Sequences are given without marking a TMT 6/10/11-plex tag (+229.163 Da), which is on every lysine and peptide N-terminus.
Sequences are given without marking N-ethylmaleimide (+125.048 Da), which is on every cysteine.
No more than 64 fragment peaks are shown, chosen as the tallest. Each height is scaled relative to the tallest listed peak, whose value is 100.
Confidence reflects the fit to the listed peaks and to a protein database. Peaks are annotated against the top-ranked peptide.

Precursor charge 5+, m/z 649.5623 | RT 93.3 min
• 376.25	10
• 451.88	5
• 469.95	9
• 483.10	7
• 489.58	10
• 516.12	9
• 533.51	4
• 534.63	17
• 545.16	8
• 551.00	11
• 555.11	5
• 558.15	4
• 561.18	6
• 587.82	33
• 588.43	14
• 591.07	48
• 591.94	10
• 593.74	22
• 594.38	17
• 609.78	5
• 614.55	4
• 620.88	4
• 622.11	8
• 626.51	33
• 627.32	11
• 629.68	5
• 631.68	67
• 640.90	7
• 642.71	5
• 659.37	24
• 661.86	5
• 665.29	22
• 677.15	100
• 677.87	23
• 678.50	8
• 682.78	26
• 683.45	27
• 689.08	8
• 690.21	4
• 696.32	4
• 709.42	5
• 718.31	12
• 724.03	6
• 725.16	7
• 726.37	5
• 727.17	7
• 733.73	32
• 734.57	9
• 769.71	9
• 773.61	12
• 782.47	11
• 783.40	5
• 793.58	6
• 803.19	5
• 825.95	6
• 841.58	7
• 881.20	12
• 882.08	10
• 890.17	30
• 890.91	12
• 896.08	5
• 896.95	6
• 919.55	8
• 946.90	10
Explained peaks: 376.25 is y1, 469.95 is y6²⁺, 591.07 is y8²⁺, 626.51 is y9²⁺, 631.68 is b15³⁺ or b9²⁺, 665.29 is b16³⁺, 677.15 is y10²⁺, 733.73 is y11²⁺, 769.71 is b19³⁺, 773.61 is b12-H2O²⁺, 782.47 is b12²⁺, 825.95 is b13²⁺, 890.17 is b14²⁺, 890.91 is y14²⁺, 946.90 is b15²⁺
Proposed sequence: AAAHCAHVFTTVSQITAIEAQHLLK
Probability: 95%
Runners-up: nothing close
Mass error: +3.4 ppm
Intensity explained: 46%
Cleavages seen: 9 of 24
Observed mass: 3242.775 Da
Order not shown by the fragments: A1-T11, I18-E19, A20-L24

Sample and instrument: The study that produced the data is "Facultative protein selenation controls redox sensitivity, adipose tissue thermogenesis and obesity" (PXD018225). The sample derives from Mus musculus. Peptides were produced with trypsin as the protease. The instrument was LTQ Orbitrap Velos, and the fragmentation method was CID. Low-resolution MS/MS; allow 0.5 m/z on fragment masses.